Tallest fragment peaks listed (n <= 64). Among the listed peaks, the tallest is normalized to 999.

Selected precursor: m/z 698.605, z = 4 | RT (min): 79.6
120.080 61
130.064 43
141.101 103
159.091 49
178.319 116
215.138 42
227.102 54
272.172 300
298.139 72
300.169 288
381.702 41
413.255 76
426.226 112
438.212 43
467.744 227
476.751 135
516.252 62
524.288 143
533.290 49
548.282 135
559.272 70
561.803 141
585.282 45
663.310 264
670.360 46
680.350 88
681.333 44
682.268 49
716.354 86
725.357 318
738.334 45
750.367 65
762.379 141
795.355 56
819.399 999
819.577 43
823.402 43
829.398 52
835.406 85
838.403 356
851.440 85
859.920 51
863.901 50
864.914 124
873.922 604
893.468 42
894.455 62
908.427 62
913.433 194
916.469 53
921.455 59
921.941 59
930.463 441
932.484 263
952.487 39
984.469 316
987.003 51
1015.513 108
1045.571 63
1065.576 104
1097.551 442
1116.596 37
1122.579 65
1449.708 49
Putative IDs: {"QRHSASLATLGPDDPEALLGVDFEPR": "secure"}
PTMs: none; Formula: C121H191N35O41; Theoretical neutral mass: 2790.3937 Da; Bond coverage: 14 of 25; Neutral mass: 2790.391 Da; Order not shown by the fragments: Q1-A8, P12-D14, F23-E24, P25-R26
Matched peaks:
immonium F 120.080
int. TL 215.138
int. PE 227.102
y2 272.172
int. PEA 298.139
b7-H2O^2+ 381.702
b8^2+ 426.226
b9-H2O^2+ 467.744
b9^2+ 476.751
b15^3+ 516.252
b10-H2O^2+ 524.288
b10^2+ 533.290
y4 548.282
b16^3+ 559.272
b11^2+ 561.803
y5 663.310
b14-H2O^2+ 716.354
b14^2+ 725.357
y6 762.379
y7 819.399
b16-H2O^2+ 829.398
y15^2+ 835.406
b16^2+ 838.403
b8 851.440
b17-H2O^2+ 864.914
b17^2+ 873.922
b18-H2O^2+ 921.455
b18-NH3^2+ 921.941
b18^2+ 930.463
y8 932.484
b9 952.487
b19^2+ 987.003
b20^2+ 1015.513
y9 1045.571
b10 1065.576
y21-H2O^2+ 1097.551
y10 1116.596
b14 1449.708

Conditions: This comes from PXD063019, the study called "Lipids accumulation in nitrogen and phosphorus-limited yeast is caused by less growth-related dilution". The study's record names Yarrowia lipolytica and Rhodotorula toruloides. Conditions of this sample: strain: IFO0880; material: cells; method: label-free data-dependent acquisition, Orbitrap Fusion Lumos. The protease here was trypsin. Fragmentation: HCD.